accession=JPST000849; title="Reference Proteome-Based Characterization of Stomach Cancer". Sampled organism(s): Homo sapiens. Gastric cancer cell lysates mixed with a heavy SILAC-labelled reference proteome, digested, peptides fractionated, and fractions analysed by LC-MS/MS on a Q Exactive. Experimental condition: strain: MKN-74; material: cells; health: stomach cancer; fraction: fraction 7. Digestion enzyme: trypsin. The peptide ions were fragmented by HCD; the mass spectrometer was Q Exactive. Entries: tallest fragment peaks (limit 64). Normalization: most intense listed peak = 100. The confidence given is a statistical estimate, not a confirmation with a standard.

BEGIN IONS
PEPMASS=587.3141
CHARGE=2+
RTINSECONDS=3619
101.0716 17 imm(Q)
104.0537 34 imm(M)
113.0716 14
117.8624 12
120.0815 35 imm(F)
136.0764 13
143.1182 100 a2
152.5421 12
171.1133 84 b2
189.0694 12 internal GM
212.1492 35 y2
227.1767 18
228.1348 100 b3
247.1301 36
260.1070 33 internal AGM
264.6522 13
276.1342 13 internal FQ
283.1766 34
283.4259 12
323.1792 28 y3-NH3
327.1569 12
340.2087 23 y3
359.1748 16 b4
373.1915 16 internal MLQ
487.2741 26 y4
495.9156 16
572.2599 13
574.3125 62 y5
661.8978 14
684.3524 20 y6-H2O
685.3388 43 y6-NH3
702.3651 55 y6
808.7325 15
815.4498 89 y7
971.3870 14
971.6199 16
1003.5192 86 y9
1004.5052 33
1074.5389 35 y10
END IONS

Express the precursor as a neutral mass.
Subtract 1.00728 from the m/z and multiply the result by 2: 1172.614 Da.

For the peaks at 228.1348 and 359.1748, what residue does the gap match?
Observed difference: 131.0400. Matching residue: methionine (M). Residue mass: 131.0405.

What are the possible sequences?
VAGMLQSFQGK(+8) 99%

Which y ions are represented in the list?
y2, y3, y4, y5, y6, y7, y9 and y10.

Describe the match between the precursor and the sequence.
Theoretical m/z = 587.3124, thus error = +2.8 ppm.